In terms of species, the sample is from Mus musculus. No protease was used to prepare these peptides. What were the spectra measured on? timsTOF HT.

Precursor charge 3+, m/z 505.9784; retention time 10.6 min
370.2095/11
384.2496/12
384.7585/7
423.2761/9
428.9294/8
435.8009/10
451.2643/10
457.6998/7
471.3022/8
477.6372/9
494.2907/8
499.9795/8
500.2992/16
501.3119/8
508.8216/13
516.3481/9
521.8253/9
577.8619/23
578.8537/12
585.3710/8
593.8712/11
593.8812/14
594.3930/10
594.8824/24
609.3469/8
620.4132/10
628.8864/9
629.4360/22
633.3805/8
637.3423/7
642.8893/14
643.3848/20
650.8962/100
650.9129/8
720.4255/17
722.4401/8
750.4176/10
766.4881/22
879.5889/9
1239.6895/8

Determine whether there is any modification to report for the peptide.
The answer is no.

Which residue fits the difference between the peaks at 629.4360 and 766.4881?
The gap equals 137.0521 and corresponds to histidine (H), which has a residue mass of 137.0589.

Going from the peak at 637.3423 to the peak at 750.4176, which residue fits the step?
That is a gap of 113.0753, so it matches leucine or isoleucine (L/I) (residue mass 113.0841).

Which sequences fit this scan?
1. SKNGIHLHLKKLQ	very high

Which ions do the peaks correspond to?
516.3481 (y4), 629.4360 (y5), 766.4881 (y6), 879.5889 (y7), 508.8216 (y8^2+), 593.8712 (y10^2+), 650.8962 (y11^2+), 637.3423 (b6), 750.4176 (b7), 628.8864 (b11^2+), 585.3710 (y10-NH3^2+), 609.3469 (a6), 499.9795 (prec-H2O^3+), 500.2992 (prec-NH3^3+)